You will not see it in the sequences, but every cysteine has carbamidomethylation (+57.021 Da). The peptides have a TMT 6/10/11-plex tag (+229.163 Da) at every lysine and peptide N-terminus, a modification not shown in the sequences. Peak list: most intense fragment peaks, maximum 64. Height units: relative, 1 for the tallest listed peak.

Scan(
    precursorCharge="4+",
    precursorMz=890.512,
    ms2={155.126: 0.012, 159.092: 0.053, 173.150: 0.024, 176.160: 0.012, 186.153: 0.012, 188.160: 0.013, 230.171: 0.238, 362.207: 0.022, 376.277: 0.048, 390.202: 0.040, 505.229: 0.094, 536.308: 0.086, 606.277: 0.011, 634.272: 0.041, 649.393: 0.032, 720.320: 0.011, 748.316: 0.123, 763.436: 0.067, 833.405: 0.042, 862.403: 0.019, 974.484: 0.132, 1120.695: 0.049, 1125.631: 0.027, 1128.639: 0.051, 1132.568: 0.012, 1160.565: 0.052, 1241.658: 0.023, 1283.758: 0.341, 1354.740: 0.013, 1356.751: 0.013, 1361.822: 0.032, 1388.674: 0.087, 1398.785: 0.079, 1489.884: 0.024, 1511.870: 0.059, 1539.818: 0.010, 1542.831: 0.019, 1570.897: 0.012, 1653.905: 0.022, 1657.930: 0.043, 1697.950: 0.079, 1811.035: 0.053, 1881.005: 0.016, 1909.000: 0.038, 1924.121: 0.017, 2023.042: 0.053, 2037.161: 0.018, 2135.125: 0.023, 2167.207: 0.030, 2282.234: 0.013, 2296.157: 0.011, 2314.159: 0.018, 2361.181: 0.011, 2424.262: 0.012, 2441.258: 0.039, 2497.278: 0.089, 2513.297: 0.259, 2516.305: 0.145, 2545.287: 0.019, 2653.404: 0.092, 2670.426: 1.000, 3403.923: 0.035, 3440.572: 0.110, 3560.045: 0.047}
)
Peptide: AGGKILTFDQLALDSPKGCGTVLLSGPR (prob. 55%)
Identified fragments: cleaved tag 230.171 | b9 1361.822 | b10 1489.884 | y13 1570.897 | y14 1657.930

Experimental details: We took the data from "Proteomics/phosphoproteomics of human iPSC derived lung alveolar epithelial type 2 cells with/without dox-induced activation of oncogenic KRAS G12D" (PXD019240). Source species: Homo sapiens. The sample: strain: iPSC line with NKX2-1 GFP and SFTPC tdTomato reporters; material: iPSC-derived alveolar epithelial type 2 cells; genotype: doxycycline-inducible KRAS G12D in AAVS1; extract: whole proteome; tmt mix: doxycycline vs vehicle. Peptides were generated by digestion with trypsin. The measurements were made on Q Exactive HF-X. Where isotope peaks gave a fragment's charge, it was converted to its singly charged m/z.